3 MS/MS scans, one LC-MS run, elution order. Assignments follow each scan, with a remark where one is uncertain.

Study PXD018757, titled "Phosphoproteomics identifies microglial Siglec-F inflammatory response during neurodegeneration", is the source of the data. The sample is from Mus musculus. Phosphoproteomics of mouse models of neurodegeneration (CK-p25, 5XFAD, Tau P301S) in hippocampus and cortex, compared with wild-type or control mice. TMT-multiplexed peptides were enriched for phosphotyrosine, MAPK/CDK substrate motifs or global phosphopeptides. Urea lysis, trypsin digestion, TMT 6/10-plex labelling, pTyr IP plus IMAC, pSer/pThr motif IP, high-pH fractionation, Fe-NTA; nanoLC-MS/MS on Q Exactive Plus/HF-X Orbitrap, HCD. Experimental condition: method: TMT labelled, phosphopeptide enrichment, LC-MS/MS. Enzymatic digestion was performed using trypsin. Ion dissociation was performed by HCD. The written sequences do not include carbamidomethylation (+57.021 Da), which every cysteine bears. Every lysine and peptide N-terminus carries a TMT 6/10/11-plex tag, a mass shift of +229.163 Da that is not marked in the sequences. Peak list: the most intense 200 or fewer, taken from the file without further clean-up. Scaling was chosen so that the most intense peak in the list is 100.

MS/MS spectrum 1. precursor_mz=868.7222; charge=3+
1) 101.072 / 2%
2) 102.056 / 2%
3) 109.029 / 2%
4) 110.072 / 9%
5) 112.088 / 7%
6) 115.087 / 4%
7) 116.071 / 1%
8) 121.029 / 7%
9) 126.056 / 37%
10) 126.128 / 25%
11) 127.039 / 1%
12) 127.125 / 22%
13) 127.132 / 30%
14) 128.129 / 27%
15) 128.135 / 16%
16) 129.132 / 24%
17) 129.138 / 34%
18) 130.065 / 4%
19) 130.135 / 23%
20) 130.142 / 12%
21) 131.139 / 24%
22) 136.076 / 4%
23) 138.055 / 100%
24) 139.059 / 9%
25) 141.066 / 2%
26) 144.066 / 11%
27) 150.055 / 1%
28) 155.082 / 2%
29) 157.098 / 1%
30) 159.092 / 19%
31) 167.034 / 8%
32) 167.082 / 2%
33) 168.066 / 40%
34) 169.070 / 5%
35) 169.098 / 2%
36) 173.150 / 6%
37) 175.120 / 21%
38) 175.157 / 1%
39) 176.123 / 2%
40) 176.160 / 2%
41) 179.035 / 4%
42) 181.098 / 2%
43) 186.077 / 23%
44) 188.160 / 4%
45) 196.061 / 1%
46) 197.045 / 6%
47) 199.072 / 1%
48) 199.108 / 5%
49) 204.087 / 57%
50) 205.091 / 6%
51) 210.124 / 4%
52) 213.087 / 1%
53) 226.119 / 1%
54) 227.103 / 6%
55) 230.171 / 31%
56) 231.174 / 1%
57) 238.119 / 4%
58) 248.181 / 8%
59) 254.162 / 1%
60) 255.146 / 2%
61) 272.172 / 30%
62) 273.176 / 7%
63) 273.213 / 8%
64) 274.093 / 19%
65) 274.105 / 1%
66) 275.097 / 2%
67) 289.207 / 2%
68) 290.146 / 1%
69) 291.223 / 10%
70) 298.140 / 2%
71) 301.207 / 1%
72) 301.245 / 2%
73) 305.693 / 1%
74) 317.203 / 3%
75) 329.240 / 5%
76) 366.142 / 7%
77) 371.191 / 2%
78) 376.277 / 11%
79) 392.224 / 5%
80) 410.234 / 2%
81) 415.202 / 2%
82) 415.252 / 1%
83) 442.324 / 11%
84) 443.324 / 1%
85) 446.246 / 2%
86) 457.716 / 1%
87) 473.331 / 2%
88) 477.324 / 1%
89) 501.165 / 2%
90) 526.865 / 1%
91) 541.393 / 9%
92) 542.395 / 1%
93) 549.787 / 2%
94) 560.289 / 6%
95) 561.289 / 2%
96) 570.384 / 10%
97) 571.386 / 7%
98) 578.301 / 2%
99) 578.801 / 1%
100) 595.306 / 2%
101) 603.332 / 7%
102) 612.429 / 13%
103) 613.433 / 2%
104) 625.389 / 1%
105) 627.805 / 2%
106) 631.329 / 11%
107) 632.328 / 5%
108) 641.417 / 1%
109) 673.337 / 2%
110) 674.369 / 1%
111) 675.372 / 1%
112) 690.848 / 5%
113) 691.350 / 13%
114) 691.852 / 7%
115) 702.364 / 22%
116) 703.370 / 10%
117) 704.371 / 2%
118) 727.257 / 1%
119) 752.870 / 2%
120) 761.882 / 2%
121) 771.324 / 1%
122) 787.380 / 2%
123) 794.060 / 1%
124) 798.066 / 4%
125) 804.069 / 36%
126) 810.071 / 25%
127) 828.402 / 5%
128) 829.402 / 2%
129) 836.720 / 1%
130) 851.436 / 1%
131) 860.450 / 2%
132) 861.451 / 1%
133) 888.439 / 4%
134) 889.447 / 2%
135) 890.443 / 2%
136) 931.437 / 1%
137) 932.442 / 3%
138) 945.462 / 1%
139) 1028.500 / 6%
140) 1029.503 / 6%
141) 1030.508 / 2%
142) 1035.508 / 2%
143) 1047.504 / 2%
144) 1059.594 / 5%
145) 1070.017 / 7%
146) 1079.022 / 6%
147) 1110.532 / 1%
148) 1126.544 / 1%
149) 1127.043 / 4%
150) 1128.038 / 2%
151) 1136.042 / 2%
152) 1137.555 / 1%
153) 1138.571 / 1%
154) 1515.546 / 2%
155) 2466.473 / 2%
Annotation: 175.12: y1 +R, 272.17: y2 +P, 298.14: y4 2+ +RS(+79.97), 317.20: b1 +S, 446.25: b2 +E, 560.29: b4 +GG, 631.33: b5 +A, 702.36: b6 +A, 888.44: b7 +W, 945.46: b8 +G, 254.16: y2-H2O, 255.15: y2-NH3, 305.69: y5-H3PO4 2+, 690.85: y12-H3PO4 2+, 1028.50: b9-H3PO4, 289.21: a1, 603.33: a5, 674.37: a6, 860.45: a7, 101.07: immonium Q, 102.06: immonium E, 112.09: immonium R-NH3, 159.09: immonium W, 230.17: whole tag, 126.13: reporter, 127.13: reporter, 127.13: reporter, 128.13: reporter, 128.14: reporter, 129.13: reporter, 129.14: reporter, 130.14: reporter, 130.14: reporter, 131.14: reporter, 176.12: y1 13C, 231.17: whole tag 13C, 273.18: y2 13C, 561.29: b4 13C, 632.33: b5 13C, 703.37: b6 13C, 704.37: b6 13C2, 861.45: a7 13C, 889.45: b7 13C, 890.44: b7 13C2, 1029.50: b9-H3PO4 13C, 1030.51: b9-H3PO4 13C2
Possible sequences:
1. SEGGAAWGT(+79.97)PEASQEELRS(+79.97)PR: fairly confident, 95%

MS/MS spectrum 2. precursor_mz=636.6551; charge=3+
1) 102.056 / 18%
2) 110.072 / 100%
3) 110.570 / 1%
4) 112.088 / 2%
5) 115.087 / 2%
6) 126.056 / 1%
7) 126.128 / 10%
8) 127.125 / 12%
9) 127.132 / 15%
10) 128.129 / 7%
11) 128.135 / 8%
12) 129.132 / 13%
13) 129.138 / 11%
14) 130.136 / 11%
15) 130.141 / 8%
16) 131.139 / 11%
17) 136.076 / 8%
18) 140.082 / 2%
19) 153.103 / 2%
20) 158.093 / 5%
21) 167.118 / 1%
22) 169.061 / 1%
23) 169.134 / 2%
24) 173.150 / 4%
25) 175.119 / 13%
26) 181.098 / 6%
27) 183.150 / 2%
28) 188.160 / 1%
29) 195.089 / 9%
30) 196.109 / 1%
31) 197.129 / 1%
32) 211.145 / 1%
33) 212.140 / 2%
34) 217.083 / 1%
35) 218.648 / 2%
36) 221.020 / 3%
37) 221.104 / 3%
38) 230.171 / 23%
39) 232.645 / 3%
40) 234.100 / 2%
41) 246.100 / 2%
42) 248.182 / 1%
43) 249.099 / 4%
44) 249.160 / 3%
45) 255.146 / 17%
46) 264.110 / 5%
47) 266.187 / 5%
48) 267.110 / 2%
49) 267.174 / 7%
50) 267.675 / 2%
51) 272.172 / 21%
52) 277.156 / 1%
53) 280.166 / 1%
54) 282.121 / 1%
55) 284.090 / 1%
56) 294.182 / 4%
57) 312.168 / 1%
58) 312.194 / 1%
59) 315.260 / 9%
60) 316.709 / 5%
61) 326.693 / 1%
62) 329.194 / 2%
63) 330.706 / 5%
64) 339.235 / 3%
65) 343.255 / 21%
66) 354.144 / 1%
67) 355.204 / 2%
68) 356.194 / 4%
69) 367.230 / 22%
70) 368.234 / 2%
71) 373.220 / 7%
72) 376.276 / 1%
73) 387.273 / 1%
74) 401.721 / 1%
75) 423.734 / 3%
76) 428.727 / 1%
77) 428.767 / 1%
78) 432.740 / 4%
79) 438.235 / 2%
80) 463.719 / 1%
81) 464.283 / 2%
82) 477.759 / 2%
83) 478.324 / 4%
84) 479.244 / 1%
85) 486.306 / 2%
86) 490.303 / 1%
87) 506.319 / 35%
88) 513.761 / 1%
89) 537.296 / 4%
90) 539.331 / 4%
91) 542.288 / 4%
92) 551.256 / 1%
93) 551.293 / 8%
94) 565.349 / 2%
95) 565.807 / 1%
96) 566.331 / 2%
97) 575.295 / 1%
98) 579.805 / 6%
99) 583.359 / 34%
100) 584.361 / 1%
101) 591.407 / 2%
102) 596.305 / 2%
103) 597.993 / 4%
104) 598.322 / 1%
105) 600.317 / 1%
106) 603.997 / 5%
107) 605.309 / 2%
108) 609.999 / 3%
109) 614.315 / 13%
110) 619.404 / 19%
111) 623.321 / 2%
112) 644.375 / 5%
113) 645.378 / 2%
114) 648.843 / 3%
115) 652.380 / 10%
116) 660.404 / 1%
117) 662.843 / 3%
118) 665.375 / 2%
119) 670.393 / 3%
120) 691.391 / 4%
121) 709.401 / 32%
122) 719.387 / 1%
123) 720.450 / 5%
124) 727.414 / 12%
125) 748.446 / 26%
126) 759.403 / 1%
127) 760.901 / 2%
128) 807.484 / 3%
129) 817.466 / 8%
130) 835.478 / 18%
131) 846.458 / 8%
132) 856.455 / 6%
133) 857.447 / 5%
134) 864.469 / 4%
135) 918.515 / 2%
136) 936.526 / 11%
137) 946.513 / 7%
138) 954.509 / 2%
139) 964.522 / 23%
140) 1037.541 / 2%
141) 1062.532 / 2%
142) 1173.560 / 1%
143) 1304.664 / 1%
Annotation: 175.12: y1 +R, 272.17: y2 +P, 373.22: y3 +T, 486.31: y4 +L, 583.36: y5 +P, 343.26: b1 +I, 506.32: b2 +Y, 619.40: b3 +L, 748.45: b4 +E, 835.48: b5 +S, 964.52: b6 +E, 551.29: b7 2+ +H, 579.81: b8 2+ +G, 158.09: y1-NH3, 255.15: y2-NH3, 356.19: y3-NH3, 565.35: y5-H2O, 566.33: y5-NH3, 652.38: y6-H3PO4, 326.69: y6-H3PO4 2+, 709.40: y7-H3PO4, 846.46: y8-H3PO4, 423.73: y8-H3PO4 2+, 463.72: y8-H2O 2+, 1062.53: y10-H3PO4, 1304.66: y12-H3PO4, 817.47: b5-H2O, 946.51: b6-H2O, 542.29: b7-H2O 2+, 614.32: b9-H3PO4 2+, 662.84: b10-H3PO4 2+, 719.39: b11-H3PO4 2+, 315.26: a1, 478.32: a2, 591.41: a3, 720.45: a4, 807.48: a5, 936.53: a6, 604.00: parent-H3PO4 3+, 183.15: int. PL-CO, 195.09: int. HG, 211.15: int. PL, 217.08: int. ES, 249.10: int. EH-H2O, 249.16: int. YL-CO, 267.11: int. EH, 277.16: int. YL, 294.18: int. PLT-H2O, 312.19: int. PLT, 354.14: int. SEH, 102.06: immonium E, 110.07: immonium H, 112.09: immonium R-NH3, 136.08: immonium Y, 230.17: whole tag, 126.13: reporter, 127.13: reporter, 127.13: reporter, 128.13: reporter, 128.14: reporter, 129.13: reporter, 129.14: reporter, 130.14: reporter, 130.14: reporter, 131.14: reporter, 584.36: y5 13C
Possible sequences:
1. IYLESEHGS(+79.97)PLTPR: confident, 99%

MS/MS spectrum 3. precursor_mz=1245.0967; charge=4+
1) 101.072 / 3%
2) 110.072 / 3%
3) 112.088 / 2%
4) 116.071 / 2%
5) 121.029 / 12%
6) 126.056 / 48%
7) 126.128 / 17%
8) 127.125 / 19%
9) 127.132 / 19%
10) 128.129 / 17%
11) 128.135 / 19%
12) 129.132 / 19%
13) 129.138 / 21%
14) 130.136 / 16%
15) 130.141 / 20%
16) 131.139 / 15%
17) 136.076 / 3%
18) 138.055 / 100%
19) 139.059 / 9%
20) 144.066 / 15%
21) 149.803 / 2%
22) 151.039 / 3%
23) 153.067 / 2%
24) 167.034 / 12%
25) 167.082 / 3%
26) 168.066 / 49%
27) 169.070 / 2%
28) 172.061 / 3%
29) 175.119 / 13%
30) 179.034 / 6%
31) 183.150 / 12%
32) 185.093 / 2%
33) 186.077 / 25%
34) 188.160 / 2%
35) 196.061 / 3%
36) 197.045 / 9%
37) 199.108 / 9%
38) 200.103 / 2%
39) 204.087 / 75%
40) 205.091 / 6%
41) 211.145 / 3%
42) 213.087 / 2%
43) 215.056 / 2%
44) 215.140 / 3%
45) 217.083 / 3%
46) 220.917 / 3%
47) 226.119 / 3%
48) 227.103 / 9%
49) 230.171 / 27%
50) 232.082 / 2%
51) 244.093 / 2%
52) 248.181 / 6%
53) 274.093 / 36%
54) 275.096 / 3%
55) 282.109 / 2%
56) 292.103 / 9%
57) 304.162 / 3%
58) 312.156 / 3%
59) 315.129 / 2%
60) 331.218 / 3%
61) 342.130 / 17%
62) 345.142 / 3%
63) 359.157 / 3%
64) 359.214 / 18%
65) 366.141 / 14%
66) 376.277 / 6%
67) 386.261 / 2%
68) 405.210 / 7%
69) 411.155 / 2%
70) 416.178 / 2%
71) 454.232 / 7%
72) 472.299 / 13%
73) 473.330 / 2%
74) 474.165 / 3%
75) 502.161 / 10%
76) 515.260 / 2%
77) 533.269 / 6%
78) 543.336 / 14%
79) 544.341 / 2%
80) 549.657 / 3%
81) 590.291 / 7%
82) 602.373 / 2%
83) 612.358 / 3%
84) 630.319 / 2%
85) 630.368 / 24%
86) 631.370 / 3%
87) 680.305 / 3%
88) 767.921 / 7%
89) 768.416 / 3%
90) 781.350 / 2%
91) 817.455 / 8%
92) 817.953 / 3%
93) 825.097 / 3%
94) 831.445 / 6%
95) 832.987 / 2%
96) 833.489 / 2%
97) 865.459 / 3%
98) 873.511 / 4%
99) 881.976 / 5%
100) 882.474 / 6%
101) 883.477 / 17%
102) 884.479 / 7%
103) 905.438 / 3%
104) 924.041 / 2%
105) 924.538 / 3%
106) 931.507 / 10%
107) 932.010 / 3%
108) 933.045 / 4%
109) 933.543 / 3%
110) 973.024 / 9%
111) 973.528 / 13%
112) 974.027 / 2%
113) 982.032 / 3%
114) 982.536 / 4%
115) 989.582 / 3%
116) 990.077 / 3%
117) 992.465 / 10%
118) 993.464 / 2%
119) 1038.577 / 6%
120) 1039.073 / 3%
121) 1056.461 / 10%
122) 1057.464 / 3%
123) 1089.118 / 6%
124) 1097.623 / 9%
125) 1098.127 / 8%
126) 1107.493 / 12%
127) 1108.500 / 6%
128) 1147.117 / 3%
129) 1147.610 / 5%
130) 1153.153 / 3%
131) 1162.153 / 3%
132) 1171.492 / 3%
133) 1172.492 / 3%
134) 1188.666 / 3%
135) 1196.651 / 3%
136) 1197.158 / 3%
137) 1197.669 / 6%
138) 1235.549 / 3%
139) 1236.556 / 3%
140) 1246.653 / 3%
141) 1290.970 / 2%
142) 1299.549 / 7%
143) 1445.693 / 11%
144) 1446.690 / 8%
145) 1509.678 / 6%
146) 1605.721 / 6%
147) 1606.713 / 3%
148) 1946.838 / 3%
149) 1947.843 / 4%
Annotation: 175.12: y1 +R, 304.16: y2 +E, 405.21: y3 +T, 533.27: y4 +Q, 680.31: y5 +M(+15.99), 781.35: y6 +T, 1056.46: y9 +SST, 1171.49: y10 +D, 1299.55: y11 +Q, 1509.68: y13 +PI, 359.21: b1 +E, 472.30: b2 +I, 543.34: b3 +A, 630.37: b4 +S, 767.92: b10 2+, 817.46: b11 2+ +V, 881.98: b12 2+ +E, 931.51: b13 2+ +V, 982.03: b14 2+ +T, 1038.58: b15 2+ +I, 515.26: y4-H2O, 905.44: y8-CH4SO, 992.47: y9-CH4SO, 1107.49: y10-CH4SO, 1235.55: y11-CH4SO, 1445.69: y13-CH4SO, 1605.72: y14-CH4SO, 1946.84: y17-CH4SO, 612.36: b4-H2O, 883.48: b7-H3PO4, 832.99: b12-H3PO4 2+, 933.05: b14-H3PO4 2+, 973.02: b14-H2O 2+, 973.53: b14-NH3 2+, 989.58: b15-H3PO4 2+, 1097.62: b17-H3PO4 2+, 331.22: a1, 602.37: a4, 315.13: int. DQA, 342.13: int. PED, 345.14: int. TDQ, 359.16: int. QTE, 416.18: int. TDQA, 454.23: int. PIQD, 502.16: int. PEDC, 101.07: immonium Q, 112.09: immonium R-NH3, 230.17: whole tag, 126.13: reporter, 127.13: reporter, 127.13: reporter, 128.13: reporter, 128.14: reporter, 129.13: reporter, 129.14: reporter, 130.14: reporter, 130.14: reporter, 131.14: reporter, 544.34: b3 13C, 631.37: b4 13C, 768.42: b10 2+ 13C, 817.95: b11 2+ 13C, 833.49: b12-H3PO4 2+ 13C, 882.47: b12 2+ 13C, 884.48: b7-H3PO4 13C, 932.01: b13 2+ 13C, 933.54: b14-H3PO4 2+ 13C, 974.03: b14-NH3 2+ 13C, 982.54: b14 2+ 13C, 990.08: b15-H3PO4 2+ 13C, 993.46: y9-CH4SO 13C, 1039.07: b15 2+ 13C, 1057.46: y9 13C, 1098.13: b17-H3PO4 2+ 13C, 1108.50: y10-CH4SO 13C, 1172.49: y10 13C, 1236.56: y11-CH4SO 13C, 1446.69: y13-CH4SO 13C, 1606.71: y14-CH4SO 13C, 1947.84: y17-CH4SO 13C
Possible sequences:
1. EIASPSS(+79.97)PVKVEVTITDQALESM(+15.99)PEDCPIQDSSTTM(+15.99)QTER: leaning, 75%
2. EIASPS(+79.97)SPVKVEVTITDQALESM(+15.99)PEDCPIQDSSTTM(+15.99)QTER: doubtful, 20%